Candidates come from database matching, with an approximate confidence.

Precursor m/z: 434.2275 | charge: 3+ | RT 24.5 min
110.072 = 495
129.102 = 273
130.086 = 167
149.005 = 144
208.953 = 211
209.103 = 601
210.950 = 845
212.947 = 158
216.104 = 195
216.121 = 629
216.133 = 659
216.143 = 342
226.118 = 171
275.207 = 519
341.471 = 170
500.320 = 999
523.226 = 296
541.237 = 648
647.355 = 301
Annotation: 500.320 is y4+ | 541.237 is b6+ | 209.103 is b2+ | 275.207 is y2+ | 110.072 is Imm-H | 647.355 is y5+ | 523.226 is b6-H2O+ | 129.102 is y1-H2O+ | 226.118 is internal PQ | 130.086 is y1-NH3+
Proposed peptide: HATGSSIM[Oxidation]PQKK
Probability: 0.90
Modified residues: oxidation on M8; Calculated monoisotopic mass: 1299.6605 Da; Precursor mass error: +0.1 ppm; Explained intensity: 57%; Bond coverage: 5 of 11; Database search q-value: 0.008; Observed mass: 1299.661 Da

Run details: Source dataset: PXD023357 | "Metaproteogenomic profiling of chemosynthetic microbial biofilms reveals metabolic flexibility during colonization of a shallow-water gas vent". Sample conditions: organism: microbial mat metagenome (Epsilon- and Gammaproteobacteria); material: filamentous microbial biofilm; setting: shallow-water marine gas vent, about 3 m depth; extract: total protein, Laemmli buffer and urea, in-gel trypsin digest; method: label-free nanoLC-MS/MS, C18, Q Exactive HF, data-dependent acquisition. Enzymatic digestion was performed using trypsin.